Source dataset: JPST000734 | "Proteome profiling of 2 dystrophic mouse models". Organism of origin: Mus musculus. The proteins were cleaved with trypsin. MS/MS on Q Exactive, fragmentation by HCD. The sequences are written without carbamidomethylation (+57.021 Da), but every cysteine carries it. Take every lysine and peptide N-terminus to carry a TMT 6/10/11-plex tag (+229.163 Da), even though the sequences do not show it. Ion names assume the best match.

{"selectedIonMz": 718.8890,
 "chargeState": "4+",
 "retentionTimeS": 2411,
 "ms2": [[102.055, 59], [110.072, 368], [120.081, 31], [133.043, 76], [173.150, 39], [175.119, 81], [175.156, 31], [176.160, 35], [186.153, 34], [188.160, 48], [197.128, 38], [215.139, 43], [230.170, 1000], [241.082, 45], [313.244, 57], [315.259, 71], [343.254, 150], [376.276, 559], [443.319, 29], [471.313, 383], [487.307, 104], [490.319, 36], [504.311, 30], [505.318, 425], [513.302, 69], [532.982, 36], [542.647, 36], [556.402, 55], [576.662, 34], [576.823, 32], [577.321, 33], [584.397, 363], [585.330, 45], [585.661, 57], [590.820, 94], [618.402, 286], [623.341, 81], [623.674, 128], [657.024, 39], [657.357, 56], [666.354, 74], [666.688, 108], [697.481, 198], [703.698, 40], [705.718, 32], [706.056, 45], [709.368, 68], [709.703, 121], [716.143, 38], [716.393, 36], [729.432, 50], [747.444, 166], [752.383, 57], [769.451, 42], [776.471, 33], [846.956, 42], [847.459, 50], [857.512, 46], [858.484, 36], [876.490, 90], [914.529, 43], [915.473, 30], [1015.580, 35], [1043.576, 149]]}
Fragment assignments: 376.28 [y1 +K], 505.32 [y2 +E], 618.40 [y3 +L], 747.44 [y4 +E], 876.49 [y5 +E], 846.96 [y10(2+)], 343.25 [b1 +L], 471.31 [b2 +Q], 584.40 [b3 +L], 697.48 [b4 +L], 857.51 [b5 +C], 914.53 [b6 +G], 1043.58 [b7 +E], 590.82 [b8(2+) +H], 769.45 [b9(2+) +K], 513.30 [b9(3+)], 585.33 [b11(3+) +SE], 623.34 [b12(3+) +N], 666.35 [b13(3+) +E], 709.37 [b14(3+) +E], 752.38 [b15(3+) +E], 487.31 [y2-H2O], 729.43 [y4-H2O], 858.48 [y5-H2O], 315.26 [a1], 443.32 [a2], 556.40 [a3], 1015.58 [a7], 102.06 [imm. E], 110.07 [imm. H], 133.04 [imm. C(cam)], 230.17 [tag ion], 585.66 [b11(3+)+i], 623.67 [b12(3+)+i], 666.69 [b13(3+)+i], 709.70 [b14(3+)+i], 847.46 [y10(2+)+i]
First choice: LQLLCGEHKSENEEELEK (99%)
PTMs: only the fixed ones; Precursor error: +0.4 ppm; Bond coverage: 16 of 17; Species: Mus musculus